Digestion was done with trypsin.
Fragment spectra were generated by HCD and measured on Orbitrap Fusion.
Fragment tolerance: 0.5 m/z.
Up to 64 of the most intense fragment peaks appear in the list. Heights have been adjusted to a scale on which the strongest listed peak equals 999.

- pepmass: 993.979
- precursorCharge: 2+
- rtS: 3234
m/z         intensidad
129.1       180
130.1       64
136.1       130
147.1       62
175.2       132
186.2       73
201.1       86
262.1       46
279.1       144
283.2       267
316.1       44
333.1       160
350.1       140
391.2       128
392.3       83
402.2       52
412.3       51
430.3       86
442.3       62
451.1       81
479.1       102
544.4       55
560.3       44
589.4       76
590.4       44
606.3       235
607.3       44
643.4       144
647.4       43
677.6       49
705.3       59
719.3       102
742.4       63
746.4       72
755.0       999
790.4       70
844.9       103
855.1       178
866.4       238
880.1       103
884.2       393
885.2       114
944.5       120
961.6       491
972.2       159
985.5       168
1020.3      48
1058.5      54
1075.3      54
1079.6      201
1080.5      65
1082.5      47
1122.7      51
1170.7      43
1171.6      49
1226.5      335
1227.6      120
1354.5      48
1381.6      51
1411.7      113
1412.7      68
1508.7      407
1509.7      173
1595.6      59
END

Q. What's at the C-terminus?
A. That is arginine (R).

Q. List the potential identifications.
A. YDAEPGKFNVFIGTDSAR (0.99)

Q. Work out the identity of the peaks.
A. 175.2 y1, 279.1 b2, 316.1 y3-NH3, 333.1 y3, 350.1 b3, 451.1 a4, 479.1 b4, 606.3 y6, 607.3 y6 M+1, 719.3 y7, 755.0 y14++, 855.1 y16++, 866.4 y8, 1079.6 y10, 1080.5 y10 M+1, 1226.5 y11, 1227.6 y11 M+1, 1354.5 y12, 1381.6 b12, 1411.7 y13, 1412.7 y13 M+1, 1508.7 y14, 1509.7 y14 M+1

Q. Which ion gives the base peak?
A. The ion y14++ gives the peak at m/z 755.0; it corresponds to the last 14 residues (PGKFNVFIGTDSAR), charge 2+.

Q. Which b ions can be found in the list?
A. b2, b3, b4 and b12.